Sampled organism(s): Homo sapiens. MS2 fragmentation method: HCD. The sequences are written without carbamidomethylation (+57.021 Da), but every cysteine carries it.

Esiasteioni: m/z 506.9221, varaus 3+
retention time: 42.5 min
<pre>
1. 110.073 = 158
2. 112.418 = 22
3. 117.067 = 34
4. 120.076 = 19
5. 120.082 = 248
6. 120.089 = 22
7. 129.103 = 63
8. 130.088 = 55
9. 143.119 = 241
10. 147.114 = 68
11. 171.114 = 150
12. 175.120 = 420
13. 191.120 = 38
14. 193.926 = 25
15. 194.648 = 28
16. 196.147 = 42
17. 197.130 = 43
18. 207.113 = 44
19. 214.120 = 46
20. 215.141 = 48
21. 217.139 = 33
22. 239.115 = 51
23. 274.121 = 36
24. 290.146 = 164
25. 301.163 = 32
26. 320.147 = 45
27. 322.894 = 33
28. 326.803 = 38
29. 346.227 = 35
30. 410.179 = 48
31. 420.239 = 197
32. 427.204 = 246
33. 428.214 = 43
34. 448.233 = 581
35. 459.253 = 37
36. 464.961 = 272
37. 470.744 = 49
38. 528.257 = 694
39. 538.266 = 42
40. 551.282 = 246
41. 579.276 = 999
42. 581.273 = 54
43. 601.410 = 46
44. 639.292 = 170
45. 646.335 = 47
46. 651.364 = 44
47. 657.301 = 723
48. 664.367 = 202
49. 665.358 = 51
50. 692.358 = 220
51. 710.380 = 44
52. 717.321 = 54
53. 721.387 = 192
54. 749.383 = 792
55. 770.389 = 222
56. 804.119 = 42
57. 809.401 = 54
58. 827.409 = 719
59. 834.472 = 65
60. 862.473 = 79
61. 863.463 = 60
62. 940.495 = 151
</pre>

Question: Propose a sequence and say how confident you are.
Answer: RGSFMLGLETHDR
P(correct): 99%
Other candidates: nothing close

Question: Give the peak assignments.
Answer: 175.120: y1 | 290.146: y2 | 427.204: y3 | 528.257: y4 | 657.301: y5 | 770.389: y6 | 827.409: y7 | 940.495: y8 | 470.744: y8 2+ | 301.163: b3 | 448.233: b4 | 579.276: b5 | 692.358: b6 | 749.383: b7 | 862.473: b8 | 410.179: y3-NH3 | 639.292: y5-H2O | 320.147: y5-H2O 2+ | 809.401: y7-H2O | 538.266: b10-NH3 2+ | 420.239: a4 | 551.282: a5 | 664.367: a6 | 721.387: a7 | 834.472: a8 | 143.119: int LG-CO | 171.114: int LG | 239.115: int TH | 110.073: immonium H | 120.082: immonium F

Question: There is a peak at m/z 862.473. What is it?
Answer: m/z 862.473 is identified as b8, representing the first 8 residues (RGSFMLGL), charge 1+.

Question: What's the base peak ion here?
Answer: That's b5 at m/z 579.276, in other words the first 5 residues (RGSFM), charge 1+.